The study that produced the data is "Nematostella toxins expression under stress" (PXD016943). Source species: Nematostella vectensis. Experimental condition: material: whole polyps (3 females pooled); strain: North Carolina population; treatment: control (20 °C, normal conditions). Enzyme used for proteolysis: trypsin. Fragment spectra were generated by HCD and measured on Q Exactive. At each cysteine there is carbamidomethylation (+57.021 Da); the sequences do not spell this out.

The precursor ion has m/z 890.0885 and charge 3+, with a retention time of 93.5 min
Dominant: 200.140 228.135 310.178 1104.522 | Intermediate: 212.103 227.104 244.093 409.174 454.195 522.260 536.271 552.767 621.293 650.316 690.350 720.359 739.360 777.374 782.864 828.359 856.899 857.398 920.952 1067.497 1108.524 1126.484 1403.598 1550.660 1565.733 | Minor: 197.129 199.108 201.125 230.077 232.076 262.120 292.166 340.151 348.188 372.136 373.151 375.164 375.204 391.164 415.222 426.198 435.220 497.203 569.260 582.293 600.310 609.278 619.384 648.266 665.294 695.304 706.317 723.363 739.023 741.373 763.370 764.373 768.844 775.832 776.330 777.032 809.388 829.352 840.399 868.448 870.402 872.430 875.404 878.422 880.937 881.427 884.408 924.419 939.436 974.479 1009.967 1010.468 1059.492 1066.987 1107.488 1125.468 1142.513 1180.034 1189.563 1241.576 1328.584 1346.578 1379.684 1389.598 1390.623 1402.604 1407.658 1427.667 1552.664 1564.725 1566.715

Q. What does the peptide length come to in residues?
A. Peptide length = 22 residues.

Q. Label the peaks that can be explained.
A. 310.178 (y2); 536.271 (y4); 650.316 (y5); 878.422 (y7); 1104.522 (y9); 552.767 (y9++); 1241.576 (y10); 621.293 (y10++); 856.899 (y14++); 920.952 (y15++); 1059.492 (y17++); 777.032 (y19+++); 340.151 (b3); 454.195 (b4); 665.294 (b6); 828.359 (b7); 1142.513 (b10); 1328.584 (b11); 1427.667 (b12); 1564.725 (b13); 782.864 (b13++); 1009.967 (b17++); 1066.987 (b18++); 1180.034 (b20++); 292.166 (y2-H2O); 648.266 (b6-NH3); 197.129 (a2); 426.198 (a4); 884.408 (precursor-NH3+++); 373.151 (internal GEW); 375.164 (internal PNY); 569.260 (internal PEIDN); 857.398 (y14++ isotope); 1067.497 (b18++ isotope); 1565.733 (b13 isotope)

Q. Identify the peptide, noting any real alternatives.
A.
#1 [-17.0265]-QIDNPNYKGEWVHPEIDNPEYK 99%